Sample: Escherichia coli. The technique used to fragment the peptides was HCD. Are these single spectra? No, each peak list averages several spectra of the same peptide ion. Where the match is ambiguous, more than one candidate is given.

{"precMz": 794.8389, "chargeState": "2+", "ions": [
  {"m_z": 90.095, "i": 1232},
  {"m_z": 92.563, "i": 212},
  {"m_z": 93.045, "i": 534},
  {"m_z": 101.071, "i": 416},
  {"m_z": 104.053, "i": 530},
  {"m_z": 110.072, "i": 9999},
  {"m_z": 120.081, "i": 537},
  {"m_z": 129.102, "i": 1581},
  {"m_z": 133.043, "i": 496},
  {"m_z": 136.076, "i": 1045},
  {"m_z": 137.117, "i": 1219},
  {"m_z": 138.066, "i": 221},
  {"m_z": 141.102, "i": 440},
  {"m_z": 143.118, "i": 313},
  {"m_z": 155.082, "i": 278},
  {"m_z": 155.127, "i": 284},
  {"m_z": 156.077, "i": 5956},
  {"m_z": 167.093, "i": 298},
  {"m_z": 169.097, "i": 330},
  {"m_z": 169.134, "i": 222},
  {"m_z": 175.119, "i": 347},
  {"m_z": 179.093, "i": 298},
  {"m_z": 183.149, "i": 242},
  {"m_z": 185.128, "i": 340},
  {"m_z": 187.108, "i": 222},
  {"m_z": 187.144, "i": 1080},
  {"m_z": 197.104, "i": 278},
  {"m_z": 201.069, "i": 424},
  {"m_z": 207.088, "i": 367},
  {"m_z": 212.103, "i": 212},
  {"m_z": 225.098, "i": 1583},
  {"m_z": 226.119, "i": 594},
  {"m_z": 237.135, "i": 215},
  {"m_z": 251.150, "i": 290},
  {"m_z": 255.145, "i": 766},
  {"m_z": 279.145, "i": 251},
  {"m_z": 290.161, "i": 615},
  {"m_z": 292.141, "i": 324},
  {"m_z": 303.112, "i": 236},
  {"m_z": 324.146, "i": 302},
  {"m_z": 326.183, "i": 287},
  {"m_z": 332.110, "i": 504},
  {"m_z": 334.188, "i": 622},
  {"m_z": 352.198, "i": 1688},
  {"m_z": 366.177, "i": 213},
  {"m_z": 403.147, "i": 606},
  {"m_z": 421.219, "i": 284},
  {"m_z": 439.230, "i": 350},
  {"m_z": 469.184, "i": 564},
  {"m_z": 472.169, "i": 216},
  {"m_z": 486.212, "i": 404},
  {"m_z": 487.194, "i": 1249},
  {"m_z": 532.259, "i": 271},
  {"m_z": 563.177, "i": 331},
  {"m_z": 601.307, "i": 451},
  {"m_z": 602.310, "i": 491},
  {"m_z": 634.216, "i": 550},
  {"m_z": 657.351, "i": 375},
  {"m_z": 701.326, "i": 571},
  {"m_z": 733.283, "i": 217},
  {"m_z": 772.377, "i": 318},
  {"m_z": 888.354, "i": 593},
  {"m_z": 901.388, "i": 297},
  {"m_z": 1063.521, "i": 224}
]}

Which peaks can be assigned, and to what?
104.053 Imm-M
110.072 Imm-H
120.081 Imm-F
133.043 Imm-C(cam)
138.066 y_1-H2O
156.077 y_1
187.144 a_2
197.104 internal HS-CO
201.069 internal PC
207.088 internal HS-H2O
225.098 internal HS
237.135 y_2-H2O
251.150 internal IH
255.145 y_2
303.112 internal AC[+57.0215]A
326.183 y_3
332.110 internal PCM
334.188 b_3-H2O
352.198 b_3
403.147 internal PCMA
421.219 b_4-H2O
439.230 b_4
486.212 y_4
487.194 internal HSFD
563.177 internal PCMAC[+57.0215]
634.216 internal PCMAC[+57.0215]A
701.326 b_6
888.354 y_8
901.388 b_8

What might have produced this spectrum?
TIHSFDPCMAC[+57.0215]AVH (99%)

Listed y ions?
y1, y2, y3, y4 and y8.

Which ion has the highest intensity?
It is Imm-H at m/z 110.072: the immonium ion of histidine.

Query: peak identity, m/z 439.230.
The peak at m/z 439.230 is assigned to b_4, which represents the first 4 residues (TIHS), charge 1+.